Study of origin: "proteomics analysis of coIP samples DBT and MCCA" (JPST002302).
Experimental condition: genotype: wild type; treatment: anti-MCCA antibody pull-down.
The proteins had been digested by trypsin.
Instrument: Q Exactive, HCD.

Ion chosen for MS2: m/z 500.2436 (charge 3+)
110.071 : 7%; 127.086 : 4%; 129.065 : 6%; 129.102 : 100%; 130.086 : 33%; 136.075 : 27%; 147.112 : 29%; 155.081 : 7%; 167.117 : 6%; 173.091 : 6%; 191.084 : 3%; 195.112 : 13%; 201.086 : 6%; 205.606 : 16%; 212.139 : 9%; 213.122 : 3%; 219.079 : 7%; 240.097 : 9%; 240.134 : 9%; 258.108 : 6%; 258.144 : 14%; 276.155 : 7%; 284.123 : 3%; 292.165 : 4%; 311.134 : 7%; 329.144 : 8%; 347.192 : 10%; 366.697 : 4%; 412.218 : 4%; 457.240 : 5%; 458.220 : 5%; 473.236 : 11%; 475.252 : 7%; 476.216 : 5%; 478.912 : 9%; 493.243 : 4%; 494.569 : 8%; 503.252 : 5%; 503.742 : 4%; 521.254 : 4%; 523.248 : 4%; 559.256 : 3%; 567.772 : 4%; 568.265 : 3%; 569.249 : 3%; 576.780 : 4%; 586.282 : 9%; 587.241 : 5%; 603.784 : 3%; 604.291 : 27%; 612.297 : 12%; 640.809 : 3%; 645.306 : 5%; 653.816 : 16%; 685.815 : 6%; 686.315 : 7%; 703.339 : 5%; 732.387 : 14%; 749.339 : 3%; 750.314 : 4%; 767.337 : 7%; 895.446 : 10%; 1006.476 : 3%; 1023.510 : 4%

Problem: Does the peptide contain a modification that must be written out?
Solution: Yes - oxidation on M2.

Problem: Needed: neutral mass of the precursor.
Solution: 1497.709 Da, i.e. (m/z − 1.00728) × 3.

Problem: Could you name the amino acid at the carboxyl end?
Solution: Lysine (K)

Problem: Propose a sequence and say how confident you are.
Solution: {"KM(ox)AEQYKEQAEK": "very high, 99%"}

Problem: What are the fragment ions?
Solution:
mz,ion
129.10,y1-H2O
130.09,y1-NH3
136.08,immonium Y
147.11,y1
173.09,int(AE-CO)
191.08,int(M(ox)A-CO)
201.09,int(AE)
212.14,b2-CH4SO
219.08,int(M(ox)A)
240.10,int(EQ-H2O)
258.11,int(EQ)
258.14,y2-H2O
276.16,y2
292.17,int(YK)
311.13,int(AEQ-H2O)
329.14,int(AEQ)
347.19,y3
366.70,y6++
412.22,b4-CH4SO
457.24,y4-H2O
458.22,y4-NH3
475.25,y4
476.22,b4
478.91,prec-CH4SO+++
494.57,prec-NH3+++
503.25,y8-H2O++
503.74,b8-H2O++
567.77,b9-H2O++
586.28,y5-H2O
587.24,b5-NH3
604.29,y5
653.82,y11-CH4SO++
685.82,y11++
686.32,y11++ 13C
703.34,b6-CH4SO
732.39,y6
750.31,b6-NH3
767.34,b6
1006.48,b8-H2O
1023.51,y8

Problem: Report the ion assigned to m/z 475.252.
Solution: That peak, m/z 475.252, is y4: the last 4 residues (QAEK), charge 1+.

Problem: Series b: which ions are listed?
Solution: b4 and b6.

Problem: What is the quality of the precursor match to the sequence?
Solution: The error is -2.9 ppm, given a calculated m/z of 500.2451.

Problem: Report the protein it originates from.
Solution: Myosin-11 (Myh11, O08638), residues 1863 to 1874.